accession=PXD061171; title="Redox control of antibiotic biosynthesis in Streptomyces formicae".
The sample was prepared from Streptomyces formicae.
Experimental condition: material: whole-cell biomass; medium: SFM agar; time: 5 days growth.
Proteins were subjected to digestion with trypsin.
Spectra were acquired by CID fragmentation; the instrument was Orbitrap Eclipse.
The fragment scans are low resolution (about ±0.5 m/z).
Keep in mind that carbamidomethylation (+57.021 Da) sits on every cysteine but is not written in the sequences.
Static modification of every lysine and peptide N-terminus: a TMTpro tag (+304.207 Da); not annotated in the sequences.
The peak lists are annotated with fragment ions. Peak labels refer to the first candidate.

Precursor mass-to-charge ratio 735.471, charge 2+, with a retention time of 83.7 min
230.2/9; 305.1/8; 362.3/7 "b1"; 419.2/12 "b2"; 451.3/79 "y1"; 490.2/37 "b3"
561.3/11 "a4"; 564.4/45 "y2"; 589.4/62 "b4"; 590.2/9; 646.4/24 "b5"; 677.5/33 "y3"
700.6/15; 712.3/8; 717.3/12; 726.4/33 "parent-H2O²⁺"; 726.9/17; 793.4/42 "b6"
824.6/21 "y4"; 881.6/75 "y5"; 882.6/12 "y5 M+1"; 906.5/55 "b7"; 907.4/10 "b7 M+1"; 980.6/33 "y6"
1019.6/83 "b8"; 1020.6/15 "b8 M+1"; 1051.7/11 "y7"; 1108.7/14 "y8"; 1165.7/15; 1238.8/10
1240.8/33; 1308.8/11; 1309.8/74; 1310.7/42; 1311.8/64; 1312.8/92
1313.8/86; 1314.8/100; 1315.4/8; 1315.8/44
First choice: GGAVGFLLK, probability 99%
Intensity explained: 52% | Bonds covered: 8 of 8 | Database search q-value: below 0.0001 | Species: Streptomyces formicae | Observed mass: 1468.927 Da | Order taken from the database: none